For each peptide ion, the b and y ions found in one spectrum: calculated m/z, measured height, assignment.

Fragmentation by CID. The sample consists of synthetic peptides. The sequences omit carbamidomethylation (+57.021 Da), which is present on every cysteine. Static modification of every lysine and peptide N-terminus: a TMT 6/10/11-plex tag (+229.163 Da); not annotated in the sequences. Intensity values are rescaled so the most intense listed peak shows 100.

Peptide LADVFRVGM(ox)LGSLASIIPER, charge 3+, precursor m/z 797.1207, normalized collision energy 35
529.3184	62	b3
628.3867	12	b4
714.4145	25	y6
838.4738	12	b14++
881.9898	12	b15++
931.5563	100	b6
938.5318	12	b16++
995.0739	38	b17++
1024.0538	25	y19++
1042.5891	12	y10
1108.1216	12	b19++

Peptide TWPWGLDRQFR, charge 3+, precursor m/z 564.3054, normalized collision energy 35
175.1190	11	y1
303.6772	100	y4++
322.1874	8	y2
331.2179	14	b1
361.1906	6	y5++
417.7327	5	y6++
446.2434	7	y7++
450.2459	20	y3
517.2972	70	b2
539.2831	12	y8++
587.8094	30	y9++
606.3470	10	y4
614.3500	5	b3
621.3351	22	b8++
680.8491	28	y10++
685.3644	20	b9++
721.3740	8	y5
758.8986	43	b10++
800.4293	22	b4
857.4507	26	b5
891.4796	1	y7
970.5348	8	b6
1085.5618	31	b7

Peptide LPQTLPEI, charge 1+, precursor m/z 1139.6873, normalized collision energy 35
343.2543	6	b1
358.1973	2	y3
440.3070	7	b2
471.2813	1	y4
568.3656	7	b3
669.4133	28	b4
782.4974	100	b5
797.4404	28	y7
879.5501	2	b6
1008.5927	15	b7

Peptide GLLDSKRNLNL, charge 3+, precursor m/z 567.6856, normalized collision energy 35
287.1917	1	b1
400.2757	3	b2
513.3598	4	b3
537.3351	100	y7++
594.8485	2	y8++
628.3867	46	b4
629.3729	15	y5
651.3906	1	y9++
707.9326	4	y10++
715.4188	3	b5

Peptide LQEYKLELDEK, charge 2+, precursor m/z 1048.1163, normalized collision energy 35
343.2543	4	b1
376.2757	13	y1
471.3128	8	b2
488.2816	1	y6++
505.3183	64	y2
560.8420	2	b5++
600.3555	14	b3
617.3840	2	b6++
620.3453	10	y3
666.9106	2	y7++
681.9053	7	b7++
733.4293	18	y4
738.4473	3	b8++
748.4423	16	y8++
763.4188	7	b4
795.9608	25	b9++
812.9636	5	y9++
860.4821	9	b10++
862.4719	12	y5
876.9929	13	y10++
975.5560	18	y6
1120.6766	22	b5
1233.7607	16	b6
1332.8138	11	y7
1362.8033	28	b7
1475.8873	12	b8
1495.8772	15	y8
1590.9143	100	b9
1624.9198	7	y9
1719.9569	17	b10
1752.9784	7	y10

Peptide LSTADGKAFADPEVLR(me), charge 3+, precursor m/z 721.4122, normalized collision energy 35
343.2543	3	b1
401.2871	3	y3
430.2863	2	b2
531.3340	2	b3
566.3423	3	b7++
601.8609	2	b8++
602.3711	4	b4
627.3824	50	y5
675.3951	4	b9++
710.9136	2	b10++
723.4193	2	y11++
768.4271	100	b11++
881.4748	7	b13++
910.4912	4	y15++
931.0090	4	b14++
960.5149	1	y8
987.5510	2	b15++
1031.5520	1	y9

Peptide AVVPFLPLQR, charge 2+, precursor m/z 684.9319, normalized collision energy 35
301.2073	24	b1
400.2757	58	b2
499.3441	64	b3
513.3143	11	y4
626.3984	3	y5
743.4653	13	b5
773.4669	3	y6
856.5494	33	b6
870.5196	100	y7
969.5880	29	y8
1066.6863	3	b8
1068.6564	20	y9
1194.7448	6	b9

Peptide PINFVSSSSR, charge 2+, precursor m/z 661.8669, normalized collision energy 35
262.1510	5	y2
327.2230	3	b1
349.1830	6	y3
436.2150	17	y4
440.3070	38	b2
442.2170	1	y8++
498.7591	1	y9++
523.2471	31	y5
554.3500	65	b3
622.3155	43	y6
701.4184	83	b4
769.3839	41	y7
800.4868	100	b5
883.4268	82	y8
887.5188	49	b6
974.5508	23	b7
996.5109	26	y9
1061.5829	15	b8
1148.6149	34	b9

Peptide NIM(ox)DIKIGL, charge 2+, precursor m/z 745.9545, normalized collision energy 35
344.2131	17	b1
457.2972	17	b2
595.3544	50	b6++
651.8964	67	b7++
659.4653	17	y4
680.4072	33	b8++
719.3596	50	b4
772.5494	100	y5